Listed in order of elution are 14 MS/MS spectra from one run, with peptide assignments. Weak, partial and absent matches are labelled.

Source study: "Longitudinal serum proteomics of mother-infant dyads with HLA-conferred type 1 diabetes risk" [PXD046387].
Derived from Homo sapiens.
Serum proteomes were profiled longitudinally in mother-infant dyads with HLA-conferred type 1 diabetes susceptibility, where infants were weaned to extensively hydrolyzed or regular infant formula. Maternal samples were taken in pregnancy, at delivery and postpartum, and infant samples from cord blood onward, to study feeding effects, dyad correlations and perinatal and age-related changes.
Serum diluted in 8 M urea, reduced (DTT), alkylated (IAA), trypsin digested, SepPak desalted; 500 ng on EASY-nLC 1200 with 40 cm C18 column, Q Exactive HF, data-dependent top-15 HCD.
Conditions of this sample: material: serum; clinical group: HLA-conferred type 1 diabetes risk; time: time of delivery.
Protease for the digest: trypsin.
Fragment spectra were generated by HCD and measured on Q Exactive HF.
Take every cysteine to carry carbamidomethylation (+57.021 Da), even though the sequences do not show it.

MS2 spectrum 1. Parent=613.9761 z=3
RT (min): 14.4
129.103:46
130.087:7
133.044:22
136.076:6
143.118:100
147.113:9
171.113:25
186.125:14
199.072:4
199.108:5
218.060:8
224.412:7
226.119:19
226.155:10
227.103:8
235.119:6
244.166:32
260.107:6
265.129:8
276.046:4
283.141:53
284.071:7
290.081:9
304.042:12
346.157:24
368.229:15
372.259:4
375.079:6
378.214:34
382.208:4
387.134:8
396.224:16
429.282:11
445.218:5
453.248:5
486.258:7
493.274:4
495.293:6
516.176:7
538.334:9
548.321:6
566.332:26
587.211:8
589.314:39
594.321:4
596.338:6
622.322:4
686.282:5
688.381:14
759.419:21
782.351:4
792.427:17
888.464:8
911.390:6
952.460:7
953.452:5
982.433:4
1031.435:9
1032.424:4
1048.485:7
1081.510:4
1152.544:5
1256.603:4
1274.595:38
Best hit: AVGD[Dehydrated]KLPECEAVCGKPK (probable, 85%); else something else (unlikely, 15%)
Fragment matches: y1 (147.113), y2 (244.166), y3 (372.259), y4 (429.282), y5 (589.314), y6 (688.381), y7 (759.419), y8 (888.464), y9 (1048.485), y11 (1274.595), b2 (171.113), b5 (453.248), b6 (566.332), b8 (792.427), b9 (952.460), b10 (1081.510), b11 (1152.544), y1-H2O (129.103), y1-NH3 (130.087), y2-H2O (226.155), b6-H2O (548.321), a2 (143.118), a6 (538.334), internal GK (186.125), internal PE-CO (199.108), internal CG (218.060), internal D[Dehydrated]K (226.119), internal PE (227.103), internal VC (260.107), internal GD[Dehydrated]K (283.141), internal EC (290.081), internal CGK (346.157), internal VGD[Dehydrated]K (382.208), internal PEC (387.134), internal GD[Dehydrated]KL (396.224), internal PECE (516.176), internal PECEA (587.211), internal PECEAV (686.282), imm. C(cam) (133.044)

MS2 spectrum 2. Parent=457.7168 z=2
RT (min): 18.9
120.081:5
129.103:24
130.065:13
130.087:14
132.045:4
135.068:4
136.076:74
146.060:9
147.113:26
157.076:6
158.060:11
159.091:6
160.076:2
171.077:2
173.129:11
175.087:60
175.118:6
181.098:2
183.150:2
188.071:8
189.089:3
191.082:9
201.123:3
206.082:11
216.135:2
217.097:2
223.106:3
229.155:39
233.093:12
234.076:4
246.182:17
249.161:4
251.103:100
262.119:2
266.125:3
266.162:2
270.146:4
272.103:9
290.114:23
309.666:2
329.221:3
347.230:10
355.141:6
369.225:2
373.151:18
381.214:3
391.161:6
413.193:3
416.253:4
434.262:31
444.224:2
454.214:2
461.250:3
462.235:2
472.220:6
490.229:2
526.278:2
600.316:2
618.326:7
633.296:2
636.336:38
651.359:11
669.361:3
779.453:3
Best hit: DYW[Oxidation]STVK (probable, 90%)
Fragment matches: y1 (147.113), y2 (246.182), y3 (347.230), y4 (434.262), y5 (636.336), y1-H2O (129.103), y1-NH3 (130.087), y2-NH3 (229.155), y3-H2O (329.221), y4-H2O (416.253), y5-H2O (618.326), y5-H2O++ (309.666), a2 (251.103), internal ST-H2O (171.077), internal TV-CO (173.129), internal ST (189.089), internal TV (201.123), internal W[Oxidation]S-CO (262.119), internal W[Oxidation]S-H2O (272.103), internal W[Oxidation]S (290.114), internal W[Oxidation]ST-H2O (373.151), internal W[Oxidation]ST (391.161), internal W[Oxidation]STV (490.229), imm. Y (136.076), imm. W (159.091)

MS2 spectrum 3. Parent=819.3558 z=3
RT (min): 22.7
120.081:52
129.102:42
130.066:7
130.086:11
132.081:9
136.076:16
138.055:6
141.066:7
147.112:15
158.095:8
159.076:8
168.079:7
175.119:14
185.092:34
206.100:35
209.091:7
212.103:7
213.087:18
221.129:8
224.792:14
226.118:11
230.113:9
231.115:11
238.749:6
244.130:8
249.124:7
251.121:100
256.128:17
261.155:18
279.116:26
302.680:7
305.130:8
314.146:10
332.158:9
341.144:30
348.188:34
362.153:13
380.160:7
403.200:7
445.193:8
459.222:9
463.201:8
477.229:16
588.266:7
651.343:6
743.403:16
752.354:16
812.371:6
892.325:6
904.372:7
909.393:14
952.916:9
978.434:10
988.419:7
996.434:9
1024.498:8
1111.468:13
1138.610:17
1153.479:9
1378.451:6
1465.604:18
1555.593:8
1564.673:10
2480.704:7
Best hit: MFTTAPDQVD[Dehydrated]KEDEDFQESNK (possible, 60%); else MFTTAPDQVDKE[Dehydrated]DEDFQESNK (unlikely, 20%); else MFTTAPDQVDKED[Dehydrated]EDFQESNK (unlikely, 5%); else something else (unlikely, 15%)
The site of the modification is ambiguous.
Fragment matches for the leading candidate: y1 (147.112), y2 (261.155), y3 (348.188), y4 (477.229), y6 (752.354), y8 (996.434), y9 (1111.468), y12 (1465.604), y13 (1564.673), y15++ (904.372), y16++ (952.916), y17++ (988.419), b2 (279.116), b3 (380.160), y1-H2O (129.102), y1-NH3 (130.086), y2-NH3 (244.130), y4-H2O (459.222), y4-H2O++ (230.113), y5-NH3 (588.266), b3-H2O (362.153), b4-H2O (463.201), a2 (251.121), internal PD-CO (185.092), internal PD (213.087), internal FT-CO (221.129), internal D[Dehydrated]K (226.118), internal FT (249.124), internal PDQ (341.144), imm. F (120.081)

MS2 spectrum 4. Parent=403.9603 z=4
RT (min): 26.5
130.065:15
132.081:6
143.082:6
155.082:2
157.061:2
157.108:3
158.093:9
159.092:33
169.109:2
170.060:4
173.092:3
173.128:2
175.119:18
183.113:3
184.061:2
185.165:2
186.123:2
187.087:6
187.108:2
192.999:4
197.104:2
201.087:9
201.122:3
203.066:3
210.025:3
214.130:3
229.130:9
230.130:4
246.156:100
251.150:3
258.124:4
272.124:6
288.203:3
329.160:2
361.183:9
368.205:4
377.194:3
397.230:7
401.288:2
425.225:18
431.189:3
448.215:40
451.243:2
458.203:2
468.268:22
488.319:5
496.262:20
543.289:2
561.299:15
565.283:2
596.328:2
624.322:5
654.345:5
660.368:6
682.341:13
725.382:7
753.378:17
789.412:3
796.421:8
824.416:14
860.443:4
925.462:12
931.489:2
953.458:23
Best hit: RGPGGAWAAEVISN[Deamidated]AR (confident, 99%)
Fragment matches: y1 (175.119), y2 (246.156), y3 (361.183), y4 (448.215), y5 (561.299), y6 (660.368), y7 (789.412), y8 (860.443), y9 (931.489), b2 (214.130), b4 (368.205), b5 (425.225), b6 (496.262), b7 (682.341), b8 (753.378), b8++ (377.194), b9 (824.416), b10 (953.458), y1-H2O (157.108), y1-NH3 (158.093), y2-NH3 (229.130), y4-NH3 (431.189), y5-H2O (543.289), b2-NH3 (197.104), a5 (397.230), a6 (468.268), a7 (654.345), a8 (725.382), a9 (796.421), a10 (925.462), internal AA (143.082), internal GP (155.082), internal AE-CO (173.092), internal IS-CO (173.128), internal IS-H2O (183.113), internal AE (201.087), internal IS (201.122), internal SN[Deamidated] (203.066), internal AW-CO (230.130), internal AW (258.124), internal AAE (272.124), internal AWA (329.160), internal WAAE (458.203), imm. W (159.092)

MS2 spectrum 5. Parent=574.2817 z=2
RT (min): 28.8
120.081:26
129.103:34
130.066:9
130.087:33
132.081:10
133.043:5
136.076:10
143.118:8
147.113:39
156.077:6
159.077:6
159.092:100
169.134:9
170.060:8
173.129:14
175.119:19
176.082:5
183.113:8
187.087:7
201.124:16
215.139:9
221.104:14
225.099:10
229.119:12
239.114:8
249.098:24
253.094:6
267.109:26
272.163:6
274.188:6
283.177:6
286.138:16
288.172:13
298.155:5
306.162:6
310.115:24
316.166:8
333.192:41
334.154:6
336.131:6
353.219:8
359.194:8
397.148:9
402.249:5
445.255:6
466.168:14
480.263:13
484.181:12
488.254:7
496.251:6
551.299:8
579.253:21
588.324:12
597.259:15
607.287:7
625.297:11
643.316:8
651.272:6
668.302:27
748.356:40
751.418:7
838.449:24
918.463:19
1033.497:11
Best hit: [Carbamyl]-EHSSLAFWK (probable, 90%)
Fragment matches: y1 (147.113), y2 (333.192), y3 (480.263), y4 (551.299), y6 (751.418), y7 (838.449), y8++ (488.254), b2 (310.115), b3 (397.148), b4 (484.181), b5 (597.259), b6 (668.302), y1-H2O (129.103), y1-NH3 (130.087), y2-NH3 (316.166), b4-H2O (466.168), b5-H2O (579.253), internal SL-CO (173.129), internal SL-H2O (183.113), internal SL (201.124), internal HS (225.099), internal SLA (272.163), internal FW-CO (306.162), internal FW (334.154), internal SSLA (359.194), imm. F (120.081), imm. W (159.092)

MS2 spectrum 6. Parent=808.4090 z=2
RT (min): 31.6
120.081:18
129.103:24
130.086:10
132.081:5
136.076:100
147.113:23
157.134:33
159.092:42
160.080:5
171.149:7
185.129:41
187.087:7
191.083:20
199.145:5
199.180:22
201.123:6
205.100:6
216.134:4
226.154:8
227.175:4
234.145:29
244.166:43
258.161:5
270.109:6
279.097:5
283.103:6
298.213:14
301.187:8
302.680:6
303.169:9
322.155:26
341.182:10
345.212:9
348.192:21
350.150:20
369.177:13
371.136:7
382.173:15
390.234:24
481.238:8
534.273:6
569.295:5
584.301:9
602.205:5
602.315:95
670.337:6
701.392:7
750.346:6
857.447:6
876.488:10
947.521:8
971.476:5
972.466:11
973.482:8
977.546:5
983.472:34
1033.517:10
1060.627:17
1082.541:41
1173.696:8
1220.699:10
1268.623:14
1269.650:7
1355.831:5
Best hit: ALYWVN[Ammonia-loss]GQVPDGVSK (possible, 55%); else ALYWVNGQ[Ammonia-loss]VPDGVSK (unlikely, 20%); else something else (unlikely, 25%)
The site of the modification is ambiguous.
Fragment matches for the leading candidate: y1 (147.113), y2 (234.145), y4 (390.234), y6 (602.315), y7 (701.392), y10 (983.472), y11 (1082.541), y12 (1268.623), b2 (185.129), b3 (348.192), b4 (534.273), y1-H2O (129.103), y1-NH3 (130.086), y2-H2O (216.134), y6-H2O (584.301), a2 (157.134), internal PDG (270.109), internal N[Ammonia-loss]GQ (283.103), internal YW-CO (322.155), internal YW (350.150), internal VPDG (369.177), internal VN[Ammonia-loss]GQ (382.173), imm. Y (136.076), imm. W (159.092)

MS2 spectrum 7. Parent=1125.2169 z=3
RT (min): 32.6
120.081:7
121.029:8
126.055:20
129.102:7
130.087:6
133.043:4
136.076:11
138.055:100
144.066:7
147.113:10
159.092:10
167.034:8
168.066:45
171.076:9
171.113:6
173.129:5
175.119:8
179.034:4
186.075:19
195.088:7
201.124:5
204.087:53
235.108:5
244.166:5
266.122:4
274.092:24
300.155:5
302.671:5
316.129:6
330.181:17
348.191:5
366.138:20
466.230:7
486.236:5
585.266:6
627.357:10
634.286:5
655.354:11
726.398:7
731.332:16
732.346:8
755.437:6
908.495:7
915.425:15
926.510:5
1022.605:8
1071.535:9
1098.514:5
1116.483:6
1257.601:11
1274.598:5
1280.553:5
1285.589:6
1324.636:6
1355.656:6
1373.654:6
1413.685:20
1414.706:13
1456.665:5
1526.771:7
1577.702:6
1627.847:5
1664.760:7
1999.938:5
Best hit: FSLLGHASISCTVENETIGVWRPSPPTCEK with an M+1 precursor (confident, 98%)
Fragment matches: y1 (147.113), y5 (634.286), y6 (731.332), y8 (915.425), y9 (1071.535), y10 (1257.601), y12 (1413.685), y13 (1526.771), y14 (1627.847), y17 (1999.938), y26++ (1456.665), b2 (235.108), b3 (348.191), b6 (655.354), b7 (726.398), b9 (926.510), b12 (1274.598), y1-H2O (129.102), y1-NH3 (130.087), b3-H2O (330.181), b9-H2O (908.495), b13-H2O (1355.656), a6 (627.357), internal GHA (266.122), imm. F (120.081), imm. C(cam) (133.043), imm. W (159.092)

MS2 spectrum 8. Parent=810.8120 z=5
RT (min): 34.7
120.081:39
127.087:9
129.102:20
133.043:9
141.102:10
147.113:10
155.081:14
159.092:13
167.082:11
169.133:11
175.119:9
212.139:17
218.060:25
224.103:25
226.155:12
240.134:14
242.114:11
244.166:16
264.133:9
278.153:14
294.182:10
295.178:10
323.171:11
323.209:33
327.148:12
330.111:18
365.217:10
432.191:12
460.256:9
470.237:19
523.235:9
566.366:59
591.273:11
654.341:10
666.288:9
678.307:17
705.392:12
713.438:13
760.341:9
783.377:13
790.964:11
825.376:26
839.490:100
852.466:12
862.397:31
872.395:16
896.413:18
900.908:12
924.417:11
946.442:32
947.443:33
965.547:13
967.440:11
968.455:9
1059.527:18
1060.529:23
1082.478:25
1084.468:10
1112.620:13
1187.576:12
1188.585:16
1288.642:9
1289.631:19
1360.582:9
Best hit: QAM[Oxidation]GELSELSFHYLIMAKGVIVRSGTHTLPVESGDMK with an M+2 precursor (possible, 50%); else QAMGELSELSFHYLIM[Oxidation]AKGVIVRSGTHTLPVESGDMK with an M+2 precursor (unlikely, 10%); else something else (possible, 40%)
The site of the modification is ambiguous.
Fragment matches for the leading candidate: y1 (147.113), y2 (278.153), y6 (666.288), y8 (862.397), y1-H2O (129.102), y4-H2O (432.191), b3-NH3 (330.111), imm. F (120.081)

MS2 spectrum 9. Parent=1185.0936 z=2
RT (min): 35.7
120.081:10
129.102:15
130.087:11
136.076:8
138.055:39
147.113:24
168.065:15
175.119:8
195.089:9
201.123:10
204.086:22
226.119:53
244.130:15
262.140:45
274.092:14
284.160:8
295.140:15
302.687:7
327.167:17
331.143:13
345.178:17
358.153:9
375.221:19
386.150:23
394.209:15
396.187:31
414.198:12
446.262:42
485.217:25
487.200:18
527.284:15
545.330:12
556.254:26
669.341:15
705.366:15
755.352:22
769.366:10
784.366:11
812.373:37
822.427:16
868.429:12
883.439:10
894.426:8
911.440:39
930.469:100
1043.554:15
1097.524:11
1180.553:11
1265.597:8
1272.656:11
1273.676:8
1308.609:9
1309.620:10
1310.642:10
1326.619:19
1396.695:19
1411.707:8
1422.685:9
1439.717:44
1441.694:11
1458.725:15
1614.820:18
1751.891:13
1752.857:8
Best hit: [Carbamyl]-SITCIHGVWTQLPQCVAIDK (likely, 80%); else something else (unlikely, 20%)
Fragment matches: y1 (147.113), y2 (262.140), y3 (375.221), y4 (446.262), y5 (545.330), y6 (705.366), y8 (930.469), y9 (1043.554), y11 (1272.656), y12 (1458.725), y14 (1614.820), y15 (1751.891), b2 (244.130), b3 (345.178), b6 (755.352), b7 (812.373), b8 (911.440), b9 (1097.524), b11 (1326.619), b12 (1439.717), y1-H2O (129.102), y1-NH3 (130.087), b2-H2O (226.119), b3-H2O (327.167), b4-H2O (487.200), b10-H2O (1180.553), b11-H2O (1308.609), b12-NH3 (1422.685), internal HG (195.089), internal CVA (331.143), internal PQC (386.150), internal PQCV (485.217), internal PQCVA (556.254), internal PQCVAI (669.341), b11-H2O 13C (1309.620)

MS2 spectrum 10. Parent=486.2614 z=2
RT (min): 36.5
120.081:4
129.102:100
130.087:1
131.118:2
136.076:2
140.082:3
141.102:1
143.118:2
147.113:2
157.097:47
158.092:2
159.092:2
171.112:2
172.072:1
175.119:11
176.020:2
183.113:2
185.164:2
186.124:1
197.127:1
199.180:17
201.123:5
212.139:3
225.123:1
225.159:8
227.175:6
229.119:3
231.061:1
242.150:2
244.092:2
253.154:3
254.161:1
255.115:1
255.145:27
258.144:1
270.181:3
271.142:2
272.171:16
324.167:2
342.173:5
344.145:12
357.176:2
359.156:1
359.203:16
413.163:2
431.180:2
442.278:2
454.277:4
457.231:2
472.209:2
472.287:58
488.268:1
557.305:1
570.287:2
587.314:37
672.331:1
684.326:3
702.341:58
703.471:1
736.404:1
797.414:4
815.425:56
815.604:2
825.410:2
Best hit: [Carbamyl]-ILDDLSPR (probable, 90%)
Fragment matches: y1 (175.119), y2 (272.171), y3 (359.203), y4 (472.287), y5 (587.314), y6 (702.341), y7 (815.425), b1 (157.097), b2 (270.181), y1-NH3 (158.092), y2-H2O (254.161), y2-NH3 (255.145), y4-H2O (454.277), y5-NH3 (570.287), y6-H2O (684.326), a1 (129.102), internal LS-H2O (183.113), internal LS (201.123), internal LD (229.119), internal DD (231.061), internal LDD (344.145), internal DDLS (431.180), internal LDDL (457.231)

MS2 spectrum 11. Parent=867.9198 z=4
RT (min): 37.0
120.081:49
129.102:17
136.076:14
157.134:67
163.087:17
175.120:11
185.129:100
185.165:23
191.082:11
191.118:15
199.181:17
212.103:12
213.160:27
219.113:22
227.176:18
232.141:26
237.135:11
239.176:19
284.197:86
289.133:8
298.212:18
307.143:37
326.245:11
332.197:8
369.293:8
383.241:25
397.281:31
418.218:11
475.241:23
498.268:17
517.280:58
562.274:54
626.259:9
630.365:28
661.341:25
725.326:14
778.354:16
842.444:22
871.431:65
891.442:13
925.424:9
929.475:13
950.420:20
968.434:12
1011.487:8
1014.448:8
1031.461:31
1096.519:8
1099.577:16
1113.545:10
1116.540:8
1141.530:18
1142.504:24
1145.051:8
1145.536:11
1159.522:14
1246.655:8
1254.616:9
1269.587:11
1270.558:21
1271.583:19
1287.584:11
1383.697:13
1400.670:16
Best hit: [Carbamyl]-FSCKPGFTIVGPNSVQCYHFGLSPDLPICK (unlikely, 35%); else something else (likely, 65%)
Fragment matches: y2 (307.143), y4 (517.280), y5 (630.365), y7 (842.444), y8 (929.475), y10 (1099.577), y11 (1246.655), y12 (1383.697), y19++ (1116.540), y20++ (1145.051), b1 (191.082), b8 (968.434), y1-H2O (129.102), y2-H2O (289.133), b8-H2O (950.420), a1 (163.087), imm. F (120.081), imm. Y (136.076)

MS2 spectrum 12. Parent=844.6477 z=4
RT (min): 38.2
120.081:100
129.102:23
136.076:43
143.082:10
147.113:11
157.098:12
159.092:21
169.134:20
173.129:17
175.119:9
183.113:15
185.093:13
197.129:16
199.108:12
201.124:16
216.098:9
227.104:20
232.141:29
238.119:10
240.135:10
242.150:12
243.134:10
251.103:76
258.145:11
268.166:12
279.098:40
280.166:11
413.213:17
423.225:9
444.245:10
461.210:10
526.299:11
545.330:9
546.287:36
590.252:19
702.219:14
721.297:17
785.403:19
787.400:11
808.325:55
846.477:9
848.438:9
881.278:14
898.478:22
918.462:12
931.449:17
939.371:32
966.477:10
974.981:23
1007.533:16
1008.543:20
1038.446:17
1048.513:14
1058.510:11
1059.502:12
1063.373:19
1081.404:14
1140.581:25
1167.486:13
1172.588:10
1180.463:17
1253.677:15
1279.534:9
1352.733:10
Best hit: GRFPLYNLGFGHNVDFNFLEVMSMENN[Deamidated]GR (probable, 85%); else something else (unlikely, 15%)
Fragment matches: y1 (175.119), y2 (232.141), y4 (461.210), y5 (590.252), y6 (721.297), y7 (808.325), y8 (939.371), y9 (1038.446), y10 (1167.486), b7 (848.438), b17++ (974.981), b18++ (1048.513), b17-NH3++ (966.477), imm. F (120.081), imm. Y (136.076)

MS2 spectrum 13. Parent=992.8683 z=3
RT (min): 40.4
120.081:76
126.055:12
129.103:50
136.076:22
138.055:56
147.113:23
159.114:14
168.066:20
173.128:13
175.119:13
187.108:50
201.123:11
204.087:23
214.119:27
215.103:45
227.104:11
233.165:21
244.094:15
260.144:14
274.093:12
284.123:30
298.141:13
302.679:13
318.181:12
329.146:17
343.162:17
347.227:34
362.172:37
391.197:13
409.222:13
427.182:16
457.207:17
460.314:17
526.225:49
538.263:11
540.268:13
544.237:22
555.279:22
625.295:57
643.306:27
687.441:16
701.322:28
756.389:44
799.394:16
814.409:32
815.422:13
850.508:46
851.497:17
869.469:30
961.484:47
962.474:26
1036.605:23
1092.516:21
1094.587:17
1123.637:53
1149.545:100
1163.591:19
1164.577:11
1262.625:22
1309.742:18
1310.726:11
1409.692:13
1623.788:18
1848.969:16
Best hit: [Carbamyl]-AVDQSVLLMKPEAELSVSSVYNLLTVK (probable, 90%)
Fragment matches: y1 (147.113), y3 (347.227), y4 (460.314), y6 (687.441), y7 (850.508), y9 (1036.605), y10 (1123.637), y12 (1309.742), b2 (214.119), b3 (329.146), b4 (457.207), b5 (544.237), b6 (643.306), b7 (756.389), b8 (869.469), y1-H2O (129.103), b5-H2O (526.225), b6-H2O (625.295), internal PEA (298.141), internal VDQ (343.162), internal YNL (391.197), internal PEAE (427.182), internal PEAEL (540.268), imm. Y (136.076)

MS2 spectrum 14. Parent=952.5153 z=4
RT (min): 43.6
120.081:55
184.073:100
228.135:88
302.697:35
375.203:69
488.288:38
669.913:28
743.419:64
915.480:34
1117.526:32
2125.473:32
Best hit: [Carbamyl]-AIFILNEANNLGLLDPNSVSLIILVSDGDPTVGELK (possible, 40%); else something else (possible, 60%)
Fragment matches: y7 (743.419), y11 (1117.526), b2 (228.135), b3 (375.203), b4 (488.288), b8 (915.480), imm. F (120.081)